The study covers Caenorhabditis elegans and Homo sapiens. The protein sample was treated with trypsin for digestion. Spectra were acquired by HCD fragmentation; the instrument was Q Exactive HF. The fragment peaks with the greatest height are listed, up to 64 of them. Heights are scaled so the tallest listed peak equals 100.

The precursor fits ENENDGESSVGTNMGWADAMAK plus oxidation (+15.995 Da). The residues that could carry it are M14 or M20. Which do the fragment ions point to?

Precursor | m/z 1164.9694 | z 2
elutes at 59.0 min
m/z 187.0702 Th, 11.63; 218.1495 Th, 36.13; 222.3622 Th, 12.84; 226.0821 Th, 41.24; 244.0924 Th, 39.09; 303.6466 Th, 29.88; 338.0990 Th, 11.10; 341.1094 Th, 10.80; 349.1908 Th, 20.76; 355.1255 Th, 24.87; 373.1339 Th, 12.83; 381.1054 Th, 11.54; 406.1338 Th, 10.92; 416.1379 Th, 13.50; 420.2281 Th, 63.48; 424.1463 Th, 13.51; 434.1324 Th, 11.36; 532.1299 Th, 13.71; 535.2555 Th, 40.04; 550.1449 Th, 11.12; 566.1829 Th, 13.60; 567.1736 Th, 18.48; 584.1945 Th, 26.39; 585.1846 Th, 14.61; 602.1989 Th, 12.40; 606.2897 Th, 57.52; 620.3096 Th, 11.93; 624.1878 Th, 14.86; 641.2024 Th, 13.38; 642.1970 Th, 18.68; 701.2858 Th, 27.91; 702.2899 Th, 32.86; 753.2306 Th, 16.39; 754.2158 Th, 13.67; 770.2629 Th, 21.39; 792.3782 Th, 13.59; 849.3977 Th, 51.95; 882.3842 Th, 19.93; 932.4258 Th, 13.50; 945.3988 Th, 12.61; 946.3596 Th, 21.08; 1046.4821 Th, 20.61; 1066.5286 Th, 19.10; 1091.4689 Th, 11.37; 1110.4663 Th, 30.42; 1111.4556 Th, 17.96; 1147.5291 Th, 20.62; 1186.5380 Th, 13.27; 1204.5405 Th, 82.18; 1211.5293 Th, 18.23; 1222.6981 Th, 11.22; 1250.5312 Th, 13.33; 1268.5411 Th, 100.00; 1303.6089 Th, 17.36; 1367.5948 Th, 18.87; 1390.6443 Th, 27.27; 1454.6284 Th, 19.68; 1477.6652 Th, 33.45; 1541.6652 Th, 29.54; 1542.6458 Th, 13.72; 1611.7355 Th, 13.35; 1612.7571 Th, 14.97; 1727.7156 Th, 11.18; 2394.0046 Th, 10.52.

It sits on M14: ENENDGESSVGTNM[Oxidation]GWADAMAK. Evidence: y4 at 420.2281, y6 at 606.2897 and y8 at 849.3977. Fits M14. Does not fit M20.

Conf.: 99%
Peak annotations:
ion	m/z
GE internal	187.0702
y2	218.1495
b2-H2O	226.0821
b2	244.0924
y3	349.1908
b3-H2O	355.1255
b3	373.1339
ENDG internal	416.1379
y4	420.2281
y5	535.2555
b5-H2O	584.1945
b5-NH3	585.1846
b5	602.1989
y6	606.2897
b6-NH3	642.1970
b7-H2O	770.2629
y7	792.3782
y8	849.3977
y9-CH4SO	932.4258
y10	1110.4663
y12-CH4SO	1204.5405
y11	1211.5293
y12-H2O	1250.5312
y12	1268.5411
y13-CH4SO	1303.6089
y13	1367.5948
y14-CH4SO	1390.6443
y14	1454.6284
y15-CH4SO	1477.6652
y15	1541.6652
y17	1727.7156